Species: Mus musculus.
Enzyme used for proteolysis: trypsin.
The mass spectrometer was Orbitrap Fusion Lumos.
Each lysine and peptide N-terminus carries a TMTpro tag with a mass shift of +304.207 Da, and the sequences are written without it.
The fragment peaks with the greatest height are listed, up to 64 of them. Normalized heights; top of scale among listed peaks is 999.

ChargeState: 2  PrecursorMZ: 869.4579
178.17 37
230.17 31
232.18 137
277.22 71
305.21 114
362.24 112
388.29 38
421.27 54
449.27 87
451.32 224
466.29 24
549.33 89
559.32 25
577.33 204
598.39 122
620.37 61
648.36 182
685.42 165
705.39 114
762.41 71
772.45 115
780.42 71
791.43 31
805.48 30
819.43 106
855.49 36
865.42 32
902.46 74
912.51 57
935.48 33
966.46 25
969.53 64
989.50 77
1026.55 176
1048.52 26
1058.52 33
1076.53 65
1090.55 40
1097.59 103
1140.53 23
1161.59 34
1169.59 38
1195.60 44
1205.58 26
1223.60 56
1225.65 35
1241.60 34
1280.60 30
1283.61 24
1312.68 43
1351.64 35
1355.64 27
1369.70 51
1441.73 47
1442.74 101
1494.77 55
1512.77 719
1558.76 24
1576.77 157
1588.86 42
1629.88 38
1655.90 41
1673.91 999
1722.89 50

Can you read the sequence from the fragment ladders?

A precursor at m/z 869.4579 with charge 2+ means a neutral mass of 1736.901 Da.

y ions: C-terminus first, starting mass water plus a proton (19.018):
y1 451.32: +432.30 = K(+304.21)
y2 598.39: +147.07 = F
y3 685.42: +87.03 = S
y4 772.45: +87.03 = S
y 1090.55: +318.10 = a stretch of undetermined residues
y 1161.59: +71.04 = A
From the last y ion up to MH+: 576.32 = a stretch of undetermined residues

b ions, from the N-terminus, starting at a proton (1.007):
b1 362.24: +361.23 = G with the terminal +304.21
b2 449.27: +87.03 = S
b3 577.33: +128.06 = Q
b4 648.36: +71.03 = A
b5 705.39: +57.03 = G
b6 762.41: +57.02 = G
b7 819.43: +57.02 = G
b8 966.46: +147.03 = M(+15.99)
b10 1140.53: +174.07 = possibly S + S
Spacing between the final b ion and MH+ minus water: 579.37 = a mass that would fit F + K(+304.21)

Matched peptide: GSQAGGGM(ox)SSFK. Calculated mass: 1736.901 Da.

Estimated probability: 0.99
Fragment ions:
cleaved tag 305.21
b1 362.24
a2 421.27
b2 449.27
y1 451.32
a3 549.33
b3-H2O 559.32
b3 577.33
y2 598.39
a4 620.37
b4 648.36
y3 685.42
b5 705.39
b6 762.41
y4 772.45
a7 791.43
b7 819.43
y5-CH4SO 855.49
y5-NH3 902.46
y6-CH4SO 912.51
b8 966.46
y7-CH4SO 969.53
b9-CH4SO 989.50
y8-CH4SO 1026.55
b10-CH4SO 1076.53
y8 1090.55
y9-CH4SO 1097.59
b10 1140.53
y9 1161.59
b11-CH4SO 1223.60
y10-CH4SO 1225.65
y11-CH4SO 1312.68